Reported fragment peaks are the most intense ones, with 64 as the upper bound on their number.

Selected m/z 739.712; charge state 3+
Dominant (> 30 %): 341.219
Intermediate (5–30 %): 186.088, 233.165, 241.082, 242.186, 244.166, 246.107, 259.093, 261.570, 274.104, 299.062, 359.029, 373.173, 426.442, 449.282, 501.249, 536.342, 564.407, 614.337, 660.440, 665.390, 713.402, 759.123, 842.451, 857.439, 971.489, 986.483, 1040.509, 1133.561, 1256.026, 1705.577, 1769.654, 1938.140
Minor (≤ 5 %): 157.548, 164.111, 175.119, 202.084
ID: (+57.02)-TDVNKIEEFLEEVLC(+57.02)PPK
How sure: favoured
Precursor neutral mass: 2216.114 Da
Interpreted peaks:
341.219 y3
274.104 b2
842.451 y7
971.489 y8
501.249 y4
986.483 b8
244.166 y2
713.402 y6
614.337 y5
259.093 int EE
1133.561 b9
241.082 int EE-H2O
373.173 b3
857.439 b7
242.186 int KI
246.107 a2

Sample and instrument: Derived from Sus scrofa domesticus. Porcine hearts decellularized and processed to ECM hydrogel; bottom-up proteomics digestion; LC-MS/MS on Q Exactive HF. Protein cleavage by trypsin. Run on Q Exactive HF, fragmented with HCD.